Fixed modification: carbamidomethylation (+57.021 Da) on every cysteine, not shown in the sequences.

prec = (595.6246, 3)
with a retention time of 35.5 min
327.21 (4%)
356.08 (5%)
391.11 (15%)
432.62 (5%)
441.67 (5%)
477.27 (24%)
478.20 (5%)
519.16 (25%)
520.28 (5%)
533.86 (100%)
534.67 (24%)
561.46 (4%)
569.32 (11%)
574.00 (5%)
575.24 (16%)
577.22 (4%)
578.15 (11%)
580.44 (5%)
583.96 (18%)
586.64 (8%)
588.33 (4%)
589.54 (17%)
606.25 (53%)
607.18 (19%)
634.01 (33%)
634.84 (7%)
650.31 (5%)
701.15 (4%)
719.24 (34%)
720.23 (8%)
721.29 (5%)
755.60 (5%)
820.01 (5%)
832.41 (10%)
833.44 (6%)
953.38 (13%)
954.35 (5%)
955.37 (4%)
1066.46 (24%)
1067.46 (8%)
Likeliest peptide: VCAFTATMAILSQDEK [fairly high, 90%]
Elemental formula: C76H125N19O26S2
Calculated mass: 1783.8485 Da
Bond coverage: 9 of 15
Measured neutral mass: 1783.852 Da
Residues the ladder does not order: V1-F4, T5-A6, T7-M8, D14-E15
Annotation: 391.11 y3, 432.62 b8-H2O²⁺, 441.67 b8²⁺, 477.27 b9²⁺, 478.20 b4, 519.16 y4, 520.28 y4+i, 533.86 b10²⁺, 589.54 p-H2O³⁺, 606.25 y5, 607.18 y5+i, 634.01 b12²⁺, 650.31 b6, 719.24 y6, 720.23 y6+i, 820.01 b15²⁺, 832.41 y7, 833.44 y7+i, 953.38 b9, 954.35 b9+i, 1066.46 b10, 1067.46 b10+i

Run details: Source organism: Eubacterium limosum. Protease: trypsin. The instrument was Orbitrap Fusion. Fragment masses are of low resolution, good to about 0.5 m/z.